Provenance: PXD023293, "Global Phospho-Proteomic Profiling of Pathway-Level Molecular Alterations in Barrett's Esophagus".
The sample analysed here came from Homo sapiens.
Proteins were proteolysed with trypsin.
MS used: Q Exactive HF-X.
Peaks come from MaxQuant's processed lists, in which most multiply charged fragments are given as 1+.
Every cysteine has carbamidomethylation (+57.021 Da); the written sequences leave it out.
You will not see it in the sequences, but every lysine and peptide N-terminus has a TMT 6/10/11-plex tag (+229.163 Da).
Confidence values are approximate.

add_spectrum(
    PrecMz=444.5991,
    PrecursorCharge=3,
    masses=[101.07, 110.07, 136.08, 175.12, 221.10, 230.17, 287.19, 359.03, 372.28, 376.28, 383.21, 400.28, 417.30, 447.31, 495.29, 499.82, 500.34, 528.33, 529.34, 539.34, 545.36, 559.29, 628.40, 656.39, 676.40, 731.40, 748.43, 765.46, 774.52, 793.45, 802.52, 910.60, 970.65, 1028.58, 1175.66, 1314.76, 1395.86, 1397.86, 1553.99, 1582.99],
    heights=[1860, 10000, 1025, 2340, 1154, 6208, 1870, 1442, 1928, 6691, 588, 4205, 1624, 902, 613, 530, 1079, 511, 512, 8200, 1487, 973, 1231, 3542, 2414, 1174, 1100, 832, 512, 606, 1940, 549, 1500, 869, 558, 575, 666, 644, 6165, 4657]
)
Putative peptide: GIQQHYK
How sure: 99%
Other candidates: none close
Elemental formula: C55[13C]8H100N14[15N]2O15 | Calculated monoisotopic mass: 1330.7763 Da | Precursor error: -0.6 ppm | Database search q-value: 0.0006
Ions assigned: 101.07 (imm(Q)) | 110.07 (imm(H)) | 136.08 (imm(Y)) | 230.17 (tag ion) | 287.19 (b1) | 372.28 (a2) | 376.28 (y1) | 400.28 (b2) | 500.34 (a3) | 528.33 (b3) | 539.34 (y2) | 628.40 (a4) | 656.39 (b4) | 676.40 (y3) | 765.46 (a5) | 793.45 (b5) | 1028.58 (y6-NH3)